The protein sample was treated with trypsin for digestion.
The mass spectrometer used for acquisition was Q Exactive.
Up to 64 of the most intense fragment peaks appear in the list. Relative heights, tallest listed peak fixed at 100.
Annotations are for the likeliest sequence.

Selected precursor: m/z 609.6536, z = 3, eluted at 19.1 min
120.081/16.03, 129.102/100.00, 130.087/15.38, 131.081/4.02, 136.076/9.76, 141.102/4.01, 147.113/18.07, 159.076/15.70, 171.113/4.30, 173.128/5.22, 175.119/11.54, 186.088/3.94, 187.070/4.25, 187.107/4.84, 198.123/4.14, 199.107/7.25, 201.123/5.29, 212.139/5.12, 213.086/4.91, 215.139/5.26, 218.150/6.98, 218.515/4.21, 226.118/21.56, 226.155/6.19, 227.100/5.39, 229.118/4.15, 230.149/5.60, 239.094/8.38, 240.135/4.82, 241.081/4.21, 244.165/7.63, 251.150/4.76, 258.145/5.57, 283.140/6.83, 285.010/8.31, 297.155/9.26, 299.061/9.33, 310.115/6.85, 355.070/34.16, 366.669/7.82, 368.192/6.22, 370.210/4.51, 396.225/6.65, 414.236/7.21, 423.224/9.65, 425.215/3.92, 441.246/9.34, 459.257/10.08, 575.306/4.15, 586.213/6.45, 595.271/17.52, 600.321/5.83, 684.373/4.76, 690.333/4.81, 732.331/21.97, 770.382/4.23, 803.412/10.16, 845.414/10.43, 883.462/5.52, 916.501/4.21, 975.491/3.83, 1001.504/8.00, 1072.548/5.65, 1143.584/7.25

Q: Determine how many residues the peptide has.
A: Number of residues: 18.

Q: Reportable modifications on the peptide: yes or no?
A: No, nothing to report.

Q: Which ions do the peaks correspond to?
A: y1 +K 147.11, y3 +FE 423.22, y5 +GD 595.27, y6 +H 732.33, y6++ 366.67, y7 +I 845.41, y9 +GV 1001.50, y10 +A 1072.55, y11 +A 1143.58, b2 +TG 159.08, b5 +TKA 459.26, b7 +PQ 684.37, b10 +AAG 883.46, y1-H2O 129.10, y1-NH3 130.09, y2-H2O 258.15, b4-H2O 370.21, b5-H2O 441.25, a2 131.08, internal-APQ 297.16, internal-HGD 310.12, internal-APQA 368.19, internal-PQAAG 425.22, Imm-F 120.08

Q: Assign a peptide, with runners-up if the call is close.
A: TGTKAPQAAGVIHGDFEK (99%)

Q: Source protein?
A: Obg-like ATPase 1 (AA0117_g406, A0A177DR45, Alternaria alternata), residues 324 to 341.